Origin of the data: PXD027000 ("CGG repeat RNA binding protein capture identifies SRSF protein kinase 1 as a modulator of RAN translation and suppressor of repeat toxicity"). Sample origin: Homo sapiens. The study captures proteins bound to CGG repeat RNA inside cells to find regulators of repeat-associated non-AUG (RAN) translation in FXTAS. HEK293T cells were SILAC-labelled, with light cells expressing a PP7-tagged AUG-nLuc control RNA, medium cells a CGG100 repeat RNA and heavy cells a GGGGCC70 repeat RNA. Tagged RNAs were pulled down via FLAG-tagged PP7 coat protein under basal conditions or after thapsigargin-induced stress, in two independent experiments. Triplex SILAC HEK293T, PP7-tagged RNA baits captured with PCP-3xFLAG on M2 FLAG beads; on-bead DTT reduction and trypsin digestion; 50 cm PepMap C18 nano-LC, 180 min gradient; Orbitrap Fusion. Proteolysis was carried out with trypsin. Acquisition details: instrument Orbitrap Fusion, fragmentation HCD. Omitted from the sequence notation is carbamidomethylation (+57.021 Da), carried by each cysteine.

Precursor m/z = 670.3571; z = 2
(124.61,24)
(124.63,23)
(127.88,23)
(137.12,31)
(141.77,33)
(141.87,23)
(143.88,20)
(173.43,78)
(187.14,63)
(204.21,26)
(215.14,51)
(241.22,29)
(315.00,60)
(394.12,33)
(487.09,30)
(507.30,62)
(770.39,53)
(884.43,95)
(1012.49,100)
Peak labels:
ion	m/z
y7	770.39
y8 +N	884.43
y9 +Q	1012.49
b2 +TL	215.14
a2	187.14
Candidate: TLIQNCGASTIR[Label:13C(6)]
Match probability: 90%
Precursor mass error: -1.8 ppm | Matched intensity: 42% | Protein match: T-complex protein 1 subunit gamma (CCT3, P49368) | Position in protein: 450-461 | Protein's organism: Homo sapiens